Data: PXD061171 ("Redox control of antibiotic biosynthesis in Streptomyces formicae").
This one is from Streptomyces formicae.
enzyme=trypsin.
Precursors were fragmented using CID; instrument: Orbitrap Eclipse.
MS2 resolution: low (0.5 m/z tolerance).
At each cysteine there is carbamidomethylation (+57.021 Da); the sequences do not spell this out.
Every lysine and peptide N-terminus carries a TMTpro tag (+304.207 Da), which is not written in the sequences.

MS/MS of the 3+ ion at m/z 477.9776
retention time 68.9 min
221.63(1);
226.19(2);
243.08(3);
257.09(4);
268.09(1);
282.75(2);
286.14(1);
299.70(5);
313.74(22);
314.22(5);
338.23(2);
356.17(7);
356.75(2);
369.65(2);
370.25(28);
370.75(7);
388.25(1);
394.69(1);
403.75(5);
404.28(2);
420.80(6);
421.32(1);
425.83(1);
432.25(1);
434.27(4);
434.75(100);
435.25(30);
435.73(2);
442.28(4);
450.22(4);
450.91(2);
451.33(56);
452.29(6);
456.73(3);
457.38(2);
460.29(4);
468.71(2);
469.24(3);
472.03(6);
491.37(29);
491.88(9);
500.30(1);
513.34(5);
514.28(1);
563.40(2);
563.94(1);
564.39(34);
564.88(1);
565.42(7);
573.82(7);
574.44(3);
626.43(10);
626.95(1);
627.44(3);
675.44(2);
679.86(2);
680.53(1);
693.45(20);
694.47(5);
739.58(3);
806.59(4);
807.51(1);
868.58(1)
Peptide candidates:
  HALLELK [99%]
Chemical formula: C54[13C]14H116N12[15N]4O16 | Matched intensity: 69% | Backbone bonds with an ion: 6 of 6 | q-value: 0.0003 | Neutral mass: 1430.911 Da
Peak annotations: 451.33 y1, 564.39 y2, 282.75 y2++, 693.45 y3, 806.59 y4, 403.75 y4++, 460.29 y5++, 442.28 b1, 513.34 b2, 626.43 b3, 313.74 b3++, 739.58 b4, 370.25 b4++, 434.75 b5++, 491.37 b6++, 434.27 y1-NH3, 452.29 y1 M+1, 514.28 b2 M+1, 694.47 y3 M+1, 807.51 y4 M+1